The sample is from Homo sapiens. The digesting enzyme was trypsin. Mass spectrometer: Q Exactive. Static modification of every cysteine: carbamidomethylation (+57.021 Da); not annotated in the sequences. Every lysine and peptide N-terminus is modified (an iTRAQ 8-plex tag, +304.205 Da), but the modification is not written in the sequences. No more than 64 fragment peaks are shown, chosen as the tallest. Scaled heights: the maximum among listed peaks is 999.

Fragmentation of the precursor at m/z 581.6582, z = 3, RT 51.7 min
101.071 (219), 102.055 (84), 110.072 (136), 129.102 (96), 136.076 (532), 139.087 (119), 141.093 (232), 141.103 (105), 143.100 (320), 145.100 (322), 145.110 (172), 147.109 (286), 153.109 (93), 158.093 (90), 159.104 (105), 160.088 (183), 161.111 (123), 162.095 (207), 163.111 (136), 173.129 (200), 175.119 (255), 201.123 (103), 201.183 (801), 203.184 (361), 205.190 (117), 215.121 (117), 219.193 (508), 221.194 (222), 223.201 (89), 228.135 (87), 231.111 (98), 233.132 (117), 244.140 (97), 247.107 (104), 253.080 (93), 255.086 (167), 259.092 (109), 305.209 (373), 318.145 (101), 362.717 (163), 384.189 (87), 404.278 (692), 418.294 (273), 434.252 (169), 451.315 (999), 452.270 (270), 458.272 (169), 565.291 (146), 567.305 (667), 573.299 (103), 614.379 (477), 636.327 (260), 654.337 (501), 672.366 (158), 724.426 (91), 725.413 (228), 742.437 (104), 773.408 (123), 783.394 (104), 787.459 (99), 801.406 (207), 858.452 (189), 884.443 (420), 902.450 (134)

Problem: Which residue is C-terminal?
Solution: It is lysine (K).

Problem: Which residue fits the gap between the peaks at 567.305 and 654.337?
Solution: The distance between the peaks is 87.032, which fits the residue mass of serine (S), 87.032.

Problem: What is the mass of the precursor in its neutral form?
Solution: That works out to 1741.953 Da: (m/z − 1.00728) × 3.

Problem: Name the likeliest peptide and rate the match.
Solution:
1. FDSFTVQYK 99%

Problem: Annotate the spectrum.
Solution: {"immonium Q": 101.071, "immonium Y": 136.076, "intact tag": 305.209, "y1": 451.315, "b2": 567.305, "y2": 614.379, "b3-18": 636.327, "b3": 654.337, "y3-18": 724.426, "y3-17": 725.413, "y3": 742.437, "a4": 773.408, "b4-18": 783.394, "b4": 801.406, "b5-18": 884.443, "b5": 902.450}

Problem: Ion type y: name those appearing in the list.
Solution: y1, y2 and y3.